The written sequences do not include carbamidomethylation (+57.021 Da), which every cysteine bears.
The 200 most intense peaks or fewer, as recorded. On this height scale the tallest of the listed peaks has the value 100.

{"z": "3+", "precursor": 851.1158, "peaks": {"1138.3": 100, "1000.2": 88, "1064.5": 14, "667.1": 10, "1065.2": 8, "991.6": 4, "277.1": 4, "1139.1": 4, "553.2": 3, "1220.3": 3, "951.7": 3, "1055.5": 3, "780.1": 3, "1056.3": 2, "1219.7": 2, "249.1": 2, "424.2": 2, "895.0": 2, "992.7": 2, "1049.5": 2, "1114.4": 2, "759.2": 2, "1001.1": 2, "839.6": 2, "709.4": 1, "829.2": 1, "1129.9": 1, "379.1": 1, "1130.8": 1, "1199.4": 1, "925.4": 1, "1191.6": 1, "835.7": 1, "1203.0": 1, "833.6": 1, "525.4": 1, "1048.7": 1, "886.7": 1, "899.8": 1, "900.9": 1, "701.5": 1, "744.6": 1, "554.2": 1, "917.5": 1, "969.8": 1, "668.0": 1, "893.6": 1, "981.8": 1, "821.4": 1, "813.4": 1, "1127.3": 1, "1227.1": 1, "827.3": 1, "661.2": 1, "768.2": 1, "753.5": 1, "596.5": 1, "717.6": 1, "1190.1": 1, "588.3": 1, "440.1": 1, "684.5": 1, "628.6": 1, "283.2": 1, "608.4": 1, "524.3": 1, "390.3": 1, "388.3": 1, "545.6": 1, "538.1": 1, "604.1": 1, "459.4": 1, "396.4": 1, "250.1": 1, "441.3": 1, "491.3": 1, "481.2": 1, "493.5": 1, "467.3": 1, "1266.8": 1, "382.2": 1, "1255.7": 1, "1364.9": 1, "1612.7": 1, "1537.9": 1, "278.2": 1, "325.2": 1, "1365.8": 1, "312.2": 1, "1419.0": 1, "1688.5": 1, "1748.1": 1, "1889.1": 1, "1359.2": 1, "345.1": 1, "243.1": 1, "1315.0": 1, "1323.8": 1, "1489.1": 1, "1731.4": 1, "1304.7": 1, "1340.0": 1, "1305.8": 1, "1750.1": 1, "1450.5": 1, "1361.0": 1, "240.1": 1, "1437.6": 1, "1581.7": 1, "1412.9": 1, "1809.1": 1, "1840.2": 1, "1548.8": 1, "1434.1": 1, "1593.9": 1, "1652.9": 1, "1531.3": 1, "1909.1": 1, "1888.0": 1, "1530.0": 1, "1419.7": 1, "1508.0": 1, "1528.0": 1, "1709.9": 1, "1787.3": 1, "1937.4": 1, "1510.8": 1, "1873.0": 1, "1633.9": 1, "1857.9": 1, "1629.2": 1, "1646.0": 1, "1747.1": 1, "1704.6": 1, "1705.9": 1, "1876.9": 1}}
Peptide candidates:
1. LYFEPLTEEDVMNIINLEK[+8.0142]PK[+8.0142] [fairly high, 90%]
Mods: a heavy SILAC label on K19 and a heavy SILAC label on K21
Molecular formula: C104[13C]12H183N21[15N]4O36S
Calculated mass: 2550.3262 Da
Precursor mass error: -0.3 ppm
Matched intensity: 72%
Source protein: Carbamoyl phosphate synthase large chain (carB, A6QGA4)
Position in protein: 608-628
Taxon: Staphylococcus aureus
Residues whose order the peaks leave open: L6-E8, E9-K21
Peak identities: 780.1 y13^2, 951.7 y16^2, 1000.2 y17^2, 667.1 y17^3, 1064.5 y18^2, 1138.3 y19^2, 1219.7 y20^2, 277.1 b2, 553.2 b4, 1055.5 y18-H2O^2, 249.1 a2, 554.2 b4 13C

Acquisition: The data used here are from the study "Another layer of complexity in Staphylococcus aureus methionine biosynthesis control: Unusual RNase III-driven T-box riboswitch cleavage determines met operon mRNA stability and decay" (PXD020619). Organism(s): Staphylococcus aureus subsp. aureus str. Newman. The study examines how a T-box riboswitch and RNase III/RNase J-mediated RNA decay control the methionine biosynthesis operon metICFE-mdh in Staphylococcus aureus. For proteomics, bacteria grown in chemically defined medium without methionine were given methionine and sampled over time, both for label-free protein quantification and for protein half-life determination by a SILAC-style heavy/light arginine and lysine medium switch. Recorded for this sample: strain: Newman; material: cells; medium: chemically defined medium without methionine; treatment: methionine addition after methionine deprivation; dose: 10 mM methionine. Digestion: trypsin. Fragments were measured at unit resolution, so match them within 0.5 m/z.